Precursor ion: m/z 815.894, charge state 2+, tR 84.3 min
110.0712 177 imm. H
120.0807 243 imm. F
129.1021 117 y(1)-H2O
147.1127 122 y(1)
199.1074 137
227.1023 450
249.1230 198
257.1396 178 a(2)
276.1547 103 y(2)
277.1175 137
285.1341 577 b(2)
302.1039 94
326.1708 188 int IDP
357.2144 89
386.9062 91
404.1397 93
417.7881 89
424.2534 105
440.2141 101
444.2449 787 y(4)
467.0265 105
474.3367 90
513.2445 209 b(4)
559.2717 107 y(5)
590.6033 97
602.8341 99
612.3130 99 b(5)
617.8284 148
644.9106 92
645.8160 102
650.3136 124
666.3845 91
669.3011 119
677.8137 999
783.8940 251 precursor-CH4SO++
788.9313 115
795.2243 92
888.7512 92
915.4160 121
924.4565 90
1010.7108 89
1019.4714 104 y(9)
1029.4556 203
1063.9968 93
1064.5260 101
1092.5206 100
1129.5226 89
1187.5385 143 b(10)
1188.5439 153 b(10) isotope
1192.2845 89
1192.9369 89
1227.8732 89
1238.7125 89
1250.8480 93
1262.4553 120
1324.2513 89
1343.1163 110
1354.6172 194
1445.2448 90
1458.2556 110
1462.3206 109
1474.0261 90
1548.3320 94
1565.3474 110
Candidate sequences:
#1 HFLDVAM(ox)EIDPAEK (confidence 0.99)
Elemental formula: C72H111N17O24S; Theoretical neutral mass: 1629.7709 Da; Explained intensity: 36%; Residues the ladder does not order: H1-F2, L3-D4, A6-I9, P11-A12

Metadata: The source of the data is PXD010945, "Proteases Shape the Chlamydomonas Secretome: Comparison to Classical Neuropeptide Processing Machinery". Organism: Chlamydomonas reinhardtii. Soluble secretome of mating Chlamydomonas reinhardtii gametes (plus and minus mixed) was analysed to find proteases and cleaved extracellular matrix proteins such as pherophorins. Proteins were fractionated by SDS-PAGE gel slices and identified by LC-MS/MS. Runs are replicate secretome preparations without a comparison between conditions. Experimental condition: material: soluble secretome of mating gametes; extract: SDS-PAGE gel slice, tryptic digest. Digest: trypsin. Instrument: Orbitrap Fusion.